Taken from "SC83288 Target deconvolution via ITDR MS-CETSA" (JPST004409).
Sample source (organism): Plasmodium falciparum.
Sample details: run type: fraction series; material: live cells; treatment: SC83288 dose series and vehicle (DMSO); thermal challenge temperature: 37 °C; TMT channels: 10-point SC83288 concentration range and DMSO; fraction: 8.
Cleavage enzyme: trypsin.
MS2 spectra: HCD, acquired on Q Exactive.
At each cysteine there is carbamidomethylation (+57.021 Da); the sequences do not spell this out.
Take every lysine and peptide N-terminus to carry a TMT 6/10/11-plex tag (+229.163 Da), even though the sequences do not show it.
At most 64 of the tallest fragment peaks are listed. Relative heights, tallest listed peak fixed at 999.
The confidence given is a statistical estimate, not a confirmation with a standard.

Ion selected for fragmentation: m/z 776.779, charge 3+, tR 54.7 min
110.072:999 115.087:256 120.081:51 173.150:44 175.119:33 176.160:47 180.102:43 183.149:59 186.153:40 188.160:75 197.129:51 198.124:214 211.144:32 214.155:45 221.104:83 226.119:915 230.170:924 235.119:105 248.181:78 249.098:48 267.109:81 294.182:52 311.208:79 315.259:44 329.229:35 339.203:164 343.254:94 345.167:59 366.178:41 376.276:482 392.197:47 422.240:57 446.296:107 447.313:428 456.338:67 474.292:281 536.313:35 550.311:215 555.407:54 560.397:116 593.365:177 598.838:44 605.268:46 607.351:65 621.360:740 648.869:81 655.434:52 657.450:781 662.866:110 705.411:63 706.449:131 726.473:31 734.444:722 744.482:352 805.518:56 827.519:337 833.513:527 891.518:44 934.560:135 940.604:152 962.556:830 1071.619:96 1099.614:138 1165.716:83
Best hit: PFFIVEHPQIM[+15.9949]SPLAK (99%)
Chemical formula: C105[13C]8H176N22[15N]2O26S
Theoretical neutral mass: 2327.3117 Da
Matched intensity: 86%
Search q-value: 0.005
Taxon: Plasmodium falciparum
Measured neutral mass: 2327.315 Da
Order not shown by the fragments: P1-F2
What each peak is:
  376.276 y1
  447.313 y2
  560.397 y3
  657.450 y4
  329.229 y4^2
  744.482 y5
  891.518 y6
  474.292 b2
  621.360 b3
  734.444 b4
  833.513 b5
  962.556 b6
  1099.614 b7
  550.311 b7^2
  598.838 b8^2
  662.866 b9^2
  726.473 y5-18
  827.519 y6-64
  940.604 y7-64
  1165.716 y9-64
  446.296 a2
  593.365 a3
  706.449 a4
  805.518 a5
  934.560 a6
  1071.619 a7
  183.149 int(PL-28)
  198.124 int(PQ-28)
  211.144 int(PL)
  226.119 int(PQ)
  235.119 int(HP)
  249.098 int(EH-18)
  267.109 int(EH)
  339.203 int(PQI)
  366.178 int(VEH)
  110.072 immonium H
  120.081 immonium F
  230.170 cleaved tag